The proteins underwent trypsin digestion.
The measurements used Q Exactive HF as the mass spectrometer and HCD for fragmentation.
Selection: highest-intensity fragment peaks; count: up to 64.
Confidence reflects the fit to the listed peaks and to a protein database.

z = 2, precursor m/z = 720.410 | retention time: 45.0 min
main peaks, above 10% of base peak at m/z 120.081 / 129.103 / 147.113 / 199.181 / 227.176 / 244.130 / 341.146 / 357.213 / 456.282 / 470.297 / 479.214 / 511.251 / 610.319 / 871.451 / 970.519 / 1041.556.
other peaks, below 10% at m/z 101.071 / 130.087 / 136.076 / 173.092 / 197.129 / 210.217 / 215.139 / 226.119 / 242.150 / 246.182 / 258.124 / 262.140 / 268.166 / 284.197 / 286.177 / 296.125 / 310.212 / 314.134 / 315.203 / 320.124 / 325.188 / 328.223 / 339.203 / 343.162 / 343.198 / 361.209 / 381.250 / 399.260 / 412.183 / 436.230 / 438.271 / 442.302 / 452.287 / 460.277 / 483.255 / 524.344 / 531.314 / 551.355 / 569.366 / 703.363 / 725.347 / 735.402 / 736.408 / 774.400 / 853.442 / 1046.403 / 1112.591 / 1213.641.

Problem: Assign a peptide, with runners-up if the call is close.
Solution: LLTAAVPAGDAVVDK
Certainty: 99%
Alternative assignments: nothing close

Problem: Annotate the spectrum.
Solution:
129.103 → y(1)-H2O
130.087 → y(1)-NH3
147.113 → y(1)
173.092 → internal-TA
197.129 → internal-VP
199.181 → a(2)
215.139 → internal-LT
226.119 → internal-PAG
227.176 → b(2)
242.150 → internal-AAV
244.130 → y(2)-H2O
262.140 → y(2)
268.166 → internal-AVP
286.177 → internal-LTA
310.212 → b(3)-H2O
325.188 → internal-VPAG
328.223 → b(3)
339.203 → internal-AAVP
341.146 → internal-PAGD
343.162 → internal-GDAV
343.198 → y(3)-H2O
357.213 → internal-LTAA
361.209 → y(3)
381.250 → b(4)-H2O
399.260 → b(4)
412.183 → internal-PAGDA
436.230 → y(9)^2+
442.302 → a(5)
452.287 → b(5)-H2O
460.277 → y(4)
470.297 → b(5)
511.251 → internal-PAGDAV
531.314 → y(5)
551.355 → b(6)-H2O
569.366 → b(6)
703.363 → y(7)
774.400 → y(8)
853.442 → y(9)-H2O
871.451 → y(9)
970.519 → y(10)
1041.556 → y(11)
1112.591 → y(12)
1213.641 → y(13)

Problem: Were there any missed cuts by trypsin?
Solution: None present.

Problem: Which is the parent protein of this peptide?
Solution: Acidic mammalian chitinase-like (LOC116288316, A0A6P8HE76, Actinia tenebrosa), residues 182 to 196.

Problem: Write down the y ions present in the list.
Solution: y1, y2, y3, y4, y5, y7, y8, y9, y10, y11, y12 and y13.